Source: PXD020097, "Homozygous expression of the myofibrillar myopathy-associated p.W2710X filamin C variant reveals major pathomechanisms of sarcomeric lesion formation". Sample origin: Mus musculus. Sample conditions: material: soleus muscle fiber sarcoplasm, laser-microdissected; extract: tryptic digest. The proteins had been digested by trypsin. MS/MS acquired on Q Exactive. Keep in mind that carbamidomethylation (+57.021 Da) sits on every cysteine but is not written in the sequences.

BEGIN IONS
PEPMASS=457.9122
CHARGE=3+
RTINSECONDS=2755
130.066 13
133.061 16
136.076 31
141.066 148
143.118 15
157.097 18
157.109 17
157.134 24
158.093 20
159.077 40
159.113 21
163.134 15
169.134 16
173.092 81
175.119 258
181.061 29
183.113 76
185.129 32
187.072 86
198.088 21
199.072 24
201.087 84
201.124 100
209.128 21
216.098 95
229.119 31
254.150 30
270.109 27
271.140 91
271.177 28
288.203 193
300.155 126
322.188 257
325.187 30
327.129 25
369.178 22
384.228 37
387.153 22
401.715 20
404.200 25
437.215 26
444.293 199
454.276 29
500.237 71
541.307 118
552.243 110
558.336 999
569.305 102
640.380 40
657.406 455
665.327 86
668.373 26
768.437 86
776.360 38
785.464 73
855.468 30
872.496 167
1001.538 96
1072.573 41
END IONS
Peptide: ADIAESQVNK(fo)LR
Match probability: 0.90
Mods: formylation on K10 | Chemical formula: C57H98N18O21 | Calculated mass: 1370.7154 Da | Cleavages seen: 10 of 11 | Precursor neutral mass: 1370.715 Da | Stretches of unproven order: A1-D2
Interpreted peaks:
y1-H2O	157.109
internal-IA-CO	157.134
y1-NH3	158.093
a2	159.077
internal-AE-CO	173.092
y1	175.119
internal-IA	185.129
b2	187.072
internal-SQ-H2O	198.088
internal-AE	201.087
internal-DI-CO	201.124
internal-SQ	216.098
internal-DI	229.119
internal-NK(fo)	271.140
y2-NH3	271.177
y2	288.203
b3	300.155
y3	444.293
b5	500.237
y4-NH3	541.307
y4	558.336
y5-NH3	640.380
y5	657.406
y6-NH3	768.437
y6	785.464
y7-NH3	855.468
y7	872.496
y8	1001.538
y9	1072.573